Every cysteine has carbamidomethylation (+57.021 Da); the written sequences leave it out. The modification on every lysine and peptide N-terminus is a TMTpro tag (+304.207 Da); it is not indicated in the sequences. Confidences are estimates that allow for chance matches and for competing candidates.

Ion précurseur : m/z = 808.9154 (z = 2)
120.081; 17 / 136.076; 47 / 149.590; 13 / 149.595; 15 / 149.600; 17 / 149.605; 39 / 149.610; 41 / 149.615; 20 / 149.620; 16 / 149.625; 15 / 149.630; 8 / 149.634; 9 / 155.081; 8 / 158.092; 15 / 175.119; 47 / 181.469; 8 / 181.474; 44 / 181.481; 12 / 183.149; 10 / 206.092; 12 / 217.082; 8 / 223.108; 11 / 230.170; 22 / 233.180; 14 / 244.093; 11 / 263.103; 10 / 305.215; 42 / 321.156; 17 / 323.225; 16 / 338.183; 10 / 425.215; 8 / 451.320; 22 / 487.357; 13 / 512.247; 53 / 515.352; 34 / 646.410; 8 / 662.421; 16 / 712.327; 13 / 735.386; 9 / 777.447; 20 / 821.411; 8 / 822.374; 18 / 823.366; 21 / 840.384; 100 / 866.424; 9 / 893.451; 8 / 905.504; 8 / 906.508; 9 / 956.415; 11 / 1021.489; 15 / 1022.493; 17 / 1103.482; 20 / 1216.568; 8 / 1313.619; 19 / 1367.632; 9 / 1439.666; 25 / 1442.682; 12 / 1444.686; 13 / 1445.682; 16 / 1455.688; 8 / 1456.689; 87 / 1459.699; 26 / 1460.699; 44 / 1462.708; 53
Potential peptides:
#1 PLFDQAESSYR, high
Elemental formula: C66[13C]7H110N16[15N]2O23
Theoretical neutral mass: 1615.8167 Da
Precursor mass error: -0.3 ppm
Explained intensity: 37%
Order not shown by the fragments: P1-L2, A6-E7
Peak annotations:
120.081; 17 imm(F) / 136.076; 47 imm(Y) / 149.590; 13 ? / 149.595; 15 ? / 149.600; 17 ? / 149.605; 39 ? / 149.610; 41 ? / 149.615; 20 ? / 149.620; 16 ? / 149.625; 15 ? / 149.630; 8 ? / 149.634; 9 ? / 155.081; 8 ? / 158.092; 15 y(1)-NH3 / 175.119; 47 y(1) / 181.469; 8 ? / 181.474; 44 ? / 181.481; 12 ? / 183.149; 10 ? / 206.092; 12 ? / 217.082; 8 ? / 223.108; 11 ? / 230.170; 22 ? / 233.180; 14 ? / 244.093; 11 ? / 263.103; 10 ? / 305.215; 42 tag ion / 321.156; 17 y(2)-NH3 / 323.225; 16 ? / 338.183; 10 y(2) / 425.215; 8 y(3) / 451.320; 22 ? / 487.357; 13 a(2) / 512.247; 53 y(4) / 515.352; 34 b(2) / 646.410; 8 ? / 662.421; 16 b(3) / 712.327; 13 y(6) / 735.386; 9 ? / 777.447; 20 b(4) / 821.411; 8 ? / 822.374; 18 y(7)-H2O / 823.366; 21 y(7)-NH3 / 840.384; 100 y(7) / 866.424; 9 ? / 893.451; 8 ? / 905.504; 8 b(5) / 906.508; 9 ? / 956.415; 11 ? / 1021.489; 15 ? / 1022.493; 17 ? / 1103.482; 20 ? / 1216.568; 8 ? / 1313.619; 19 ? / 1367.632; 9 ? / 1439.666; 25 ? / 1442.682; 12 ? / 1444.686; 13 ? / 1445.682; 16 ? / 1455.688; 8 ? / 1456.689; 87 ? / 1459.699; 26 ? / 1460.699; 44 ? / 1462.708; 53 ?

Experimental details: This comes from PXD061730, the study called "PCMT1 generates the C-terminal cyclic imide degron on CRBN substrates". Species in the dataset: Homo sapiens and Mus musculus. Sample conditions: run type: fraction series; material: hippocampus; tmt channels: wild type and Crbn knockout mice (4 each); fraction: 7. Peptides were produced with trypsin as the protease. Acquired on Orbitrap Eclipse with HCD.